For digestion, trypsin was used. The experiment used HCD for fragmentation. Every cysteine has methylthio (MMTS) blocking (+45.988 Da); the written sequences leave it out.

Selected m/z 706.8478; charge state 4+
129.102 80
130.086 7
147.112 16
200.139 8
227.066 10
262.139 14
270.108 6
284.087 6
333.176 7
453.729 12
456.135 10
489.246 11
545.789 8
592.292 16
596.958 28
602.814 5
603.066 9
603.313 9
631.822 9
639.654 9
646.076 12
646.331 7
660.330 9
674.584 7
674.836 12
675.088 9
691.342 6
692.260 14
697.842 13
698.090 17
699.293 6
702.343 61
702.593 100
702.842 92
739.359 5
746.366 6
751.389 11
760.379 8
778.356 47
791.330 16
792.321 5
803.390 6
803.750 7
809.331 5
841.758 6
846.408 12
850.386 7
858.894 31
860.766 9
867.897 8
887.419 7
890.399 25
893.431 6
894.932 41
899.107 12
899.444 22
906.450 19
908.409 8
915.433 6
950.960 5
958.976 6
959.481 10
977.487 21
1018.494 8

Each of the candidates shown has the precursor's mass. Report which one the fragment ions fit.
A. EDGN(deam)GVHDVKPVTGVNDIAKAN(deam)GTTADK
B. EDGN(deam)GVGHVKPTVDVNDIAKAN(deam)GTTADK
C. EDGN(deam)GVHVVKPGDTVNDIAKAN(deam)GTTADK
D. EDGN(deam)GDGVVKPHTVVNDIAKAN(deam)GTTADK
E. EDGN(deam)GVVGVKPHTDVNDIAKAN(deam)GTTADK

C - EDGN(deam)GVHVVKPGDTVNDIAKAN(deam)GTTADK.

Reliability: probable
Fragment matches:
147.112 → y(1)
262.139 → y(2)
333.176 → y(3)
592.292 → y(6)
778.356 → y(8)
906.450 → y(9)
453.729 → y(9)(2+)
977.487 → y(10)
489.246 → y(10)(2+)
545.789 → y(11)(2+)
660.330 → y(13)(2+)
760.379 → y(15)(2+)
846.408 → y(17)(2+)
894.932 → y(18)(2+)
596.958 → y(18)(3+)
958.976 → y(19)(2+)
639.654 → y(19)(3+)
751.389 → y(22)(3+)
841.758 → y(25)(3+)
860.766 → y(26)(3+)
899.107 → y(27)(3+)
674.584 → y(27)(4+)
908.409 → b(9)
867.897 → b(17)(2+)
129.102 → y(1)-H2O
130.086 → y(1)-NH3
959.481 → y(10)-H2O
227.066 → b(2)-H2O
284.087 → b(3)-H2O
456.135 → b(5)-H2O
692.260 → b(7)-H2O
791.330 → b(8)-H2O
792.321 → b(8)-NH3
890.399 → b(9)-H2O
1018.494 → b(10)-H2O
858.894 → b(17)-H2O(2+)
915.433 → b(18)-H2O(2+)
950.960 → b(19)-H2O(2+)
702.343 → prec-H2O(4+)
702.593 → prec-NH3(4+)
200.139 → AK internal
270.108 → PGD internal
674.836 → y(27)(4+)+i
675.088 → y(27)(4+)+2i
702.842 → prec-NH3(4+)+i
899.444 → y(27)(3+)+i